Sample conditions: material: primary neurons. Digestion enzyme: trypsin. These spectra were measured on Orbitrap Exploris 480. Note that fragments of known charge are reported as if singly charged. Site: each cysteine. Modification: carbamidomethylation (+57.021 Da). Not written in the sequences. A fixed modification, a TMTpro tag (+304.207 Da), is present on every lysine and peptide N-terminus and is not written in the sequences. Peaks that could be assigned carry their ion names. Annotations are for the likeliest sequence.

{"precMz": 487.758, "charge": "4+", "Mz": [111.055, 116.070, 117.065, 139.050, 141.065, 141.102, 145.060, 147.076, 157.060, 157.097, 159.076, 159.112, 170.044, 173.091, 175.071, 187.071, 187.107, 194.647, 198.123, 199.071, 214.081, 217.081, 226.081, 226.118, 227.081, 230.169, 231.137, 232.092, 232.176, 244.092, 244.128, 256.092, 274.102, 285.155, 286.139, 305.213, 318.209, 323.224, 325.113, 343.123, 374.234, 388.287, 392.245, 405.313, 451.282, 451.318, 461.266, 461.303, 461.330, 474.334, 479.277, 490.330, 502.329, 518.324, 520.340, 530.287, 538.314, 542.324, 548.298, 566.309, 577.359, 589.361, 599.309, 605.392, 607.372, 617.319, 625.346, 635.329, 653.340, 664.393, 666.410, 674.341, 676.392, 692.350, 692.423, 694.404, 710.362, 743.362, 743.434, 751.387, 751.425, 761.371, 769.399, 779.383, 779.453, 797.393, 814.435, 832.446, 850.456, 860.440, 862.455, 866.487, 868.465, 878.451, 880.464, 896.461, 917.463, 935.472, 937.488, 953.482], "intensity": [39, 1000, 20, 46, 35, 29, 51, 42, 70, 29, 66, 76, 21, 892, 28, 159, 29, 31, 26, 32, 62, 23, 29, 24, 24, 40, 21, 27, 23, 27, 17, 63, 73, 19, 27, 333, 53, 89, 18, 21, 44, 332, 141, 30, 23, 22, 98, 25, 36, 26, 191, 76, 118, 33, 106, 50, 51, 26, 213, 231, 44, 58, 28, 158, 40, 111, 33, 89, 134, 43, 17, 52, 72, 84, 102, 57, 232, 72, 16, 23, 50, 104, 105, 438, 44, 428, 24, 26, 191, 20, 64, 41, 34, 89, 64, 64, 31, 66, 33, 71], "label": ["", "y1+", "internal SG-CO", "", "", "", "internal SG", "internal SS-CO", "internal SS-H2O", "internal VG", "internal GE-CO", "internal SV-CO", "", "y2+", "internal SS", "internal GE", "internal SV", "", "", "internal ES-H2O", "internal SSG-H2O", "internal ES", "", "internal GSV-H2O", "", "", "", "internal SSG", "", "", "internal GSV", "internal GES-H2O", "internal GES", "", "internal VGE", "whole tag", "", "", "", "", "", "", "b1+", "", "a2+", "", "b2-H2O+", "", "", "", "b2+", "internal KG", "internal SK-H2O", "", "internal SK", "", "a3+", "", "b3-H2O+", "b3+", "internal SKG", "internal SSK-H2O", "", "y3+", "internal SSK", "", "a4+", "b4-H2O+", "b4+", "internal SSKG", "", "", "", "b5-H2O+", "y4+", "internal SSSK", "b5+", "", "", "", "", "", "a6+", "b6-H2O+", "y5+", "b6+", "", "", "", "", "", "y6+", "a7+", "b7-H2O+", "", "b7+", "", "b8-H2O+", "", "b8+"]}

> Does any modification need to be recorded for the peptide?
No, none.

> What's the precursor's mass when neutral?
In daltons, 1947.003, from (m/z − 1.00728) × 4.

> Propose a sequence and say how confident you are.
SSSSGSVGESSSKGP, confident

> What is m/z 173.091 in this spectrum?
The ion observed at m/z 173.091 is y2+. It represents the last 2 residues (GP), charge 1+.

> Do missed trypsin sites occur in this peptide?
The number of missed sites is 1: after K13.

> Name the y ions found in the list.
y1, y2, y3, y4, y5 and y6.

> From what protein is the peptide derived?
Keratin, type I cytoskeletal 10 (KRT10, P13645, Homo sapiens), residues 568 to 582.